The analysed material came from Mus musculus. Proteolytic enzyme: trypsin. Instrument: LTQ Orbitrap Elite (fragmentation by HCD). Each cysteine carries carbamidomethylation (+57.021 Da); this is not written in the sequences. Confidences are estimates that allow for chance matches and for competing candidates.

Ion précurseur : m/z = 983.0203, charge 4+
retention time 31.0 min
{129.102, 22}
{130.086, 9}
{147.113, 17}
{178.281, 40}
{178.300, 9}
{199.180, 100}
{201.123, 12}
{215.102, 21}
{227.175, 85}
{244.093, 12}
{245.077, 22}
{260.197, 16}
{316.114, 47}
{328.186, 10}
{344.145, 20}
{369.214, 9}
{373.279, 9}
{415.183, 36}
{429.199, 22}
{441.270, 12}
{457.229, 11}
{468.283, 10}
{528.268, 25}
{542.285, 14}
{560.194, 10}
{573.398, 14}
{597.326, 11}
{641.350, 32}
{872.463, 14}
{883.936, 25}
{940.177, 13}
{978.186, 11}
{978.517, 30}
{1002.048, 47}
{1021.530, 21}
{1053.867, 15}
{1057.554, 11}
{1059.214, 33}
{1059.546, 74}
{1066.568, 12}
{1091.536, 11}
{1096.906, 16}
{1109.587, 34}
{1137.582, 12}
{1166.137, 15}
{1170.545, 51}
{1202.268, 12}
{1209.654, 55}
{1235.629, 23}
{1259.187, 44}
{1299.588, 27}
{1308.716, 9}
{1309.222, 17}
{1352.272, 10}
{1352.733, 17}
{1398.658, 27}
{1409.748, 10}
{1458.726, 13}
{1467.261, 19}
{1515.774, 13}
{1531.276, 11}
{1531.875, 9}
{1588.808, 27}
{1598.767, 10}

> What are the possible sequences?
LIVDEAINEDNSVVSLSQPKMDELQLFRGDTVLLK, probability 0.99

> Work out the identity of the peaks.
129.102 (y1-18), 130.086 (y1-17), 147.113 (y1), 199.180 (a2), 201.123 (int. SL), 215.102 (int. VD), 227.175 (b2), 244.093 (int. NE), 245.077 (int. DE), 260.197 (y2), 316.114 (int. DEA), 328.186 (int. IVD), 344.145 (int. VDE), 373.279 (y3), 415.183 (int. VDEA), 429.199 (int. DEAI), 441.270 (b4), 457.229 (int. IVDE), 468.283 (y12(3+)), 573.398 (y5), 641.350 (b6), 978.186 (y26(3+)), 978.517 (precursor-18(4+)), 1002.048 (y17(2+)), 1057.554 (y18-17(2+)), 1059.214 (y28(3+)), 1059.546 (y28(3+) isotope), 1096.906 (y29(3+)), 1109.587 (y19(2+)), 1166.137 (y20(2+)), 1209.654 (y21(2+)), 1259.187 (y22(2+)), 1308.716 (y23(2+)), 1309.222 (y23(2+) isotope), 1531.276 (y27(2+)), 1531.875 (y13), 1598.767 (b15)